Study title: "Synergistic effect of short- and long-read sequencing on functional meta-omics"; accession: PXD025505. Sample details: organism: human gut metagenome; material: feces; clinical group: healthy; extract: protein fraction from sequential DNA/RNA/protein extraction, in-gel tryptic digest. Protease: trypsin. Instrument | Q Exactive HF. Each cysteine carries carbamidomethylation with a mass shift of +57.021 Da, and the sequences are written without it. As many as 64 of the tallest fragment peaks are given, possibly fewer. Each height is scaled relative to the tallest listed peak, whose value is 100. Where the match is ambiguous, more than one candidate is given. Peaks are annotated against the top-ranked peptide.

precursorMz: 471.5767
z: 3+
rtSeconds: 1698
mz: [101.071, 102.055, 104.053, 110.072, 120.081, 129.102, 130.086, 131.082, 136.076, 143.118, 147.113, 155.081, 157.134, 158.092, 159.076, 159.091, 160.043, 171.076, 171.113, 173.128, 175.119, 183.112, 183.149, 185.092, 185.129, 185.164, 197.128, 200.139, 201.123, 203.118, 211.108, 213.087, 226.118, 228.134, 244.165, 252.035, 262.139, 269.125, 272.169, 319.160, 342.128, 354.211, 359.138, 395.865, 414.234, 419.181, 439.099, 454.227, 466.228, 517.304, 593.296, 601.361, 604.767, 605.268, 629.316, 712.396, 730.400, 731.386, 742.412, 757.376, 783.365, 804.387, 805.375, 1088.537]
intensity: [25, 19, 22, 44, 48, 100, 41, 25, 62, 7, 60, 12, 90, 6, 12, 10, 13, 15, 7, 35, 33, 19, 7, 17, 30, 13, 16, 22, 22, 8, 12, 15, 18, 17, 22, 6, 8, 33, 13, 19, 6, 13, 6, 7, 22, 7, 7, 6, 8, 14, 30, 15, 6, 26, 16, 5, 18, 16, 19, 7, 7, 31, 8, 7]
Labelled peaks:
147.113,y1
517.304,y4
804.387,y7
1088.537,y10
593.296,y11++
395.865,y11+++
228.134,b2
129.102,y1-H2O
130.086,y1-NH3
211.108,b2-NH3
200.139,a2
ID: INPGNIGDDDRVK
Probability correct: 90%
Lower-ranked matches: none
PTMs: none
Theoretical neutral mass: 1411.7056 Da
Bond coverage: 5 of 12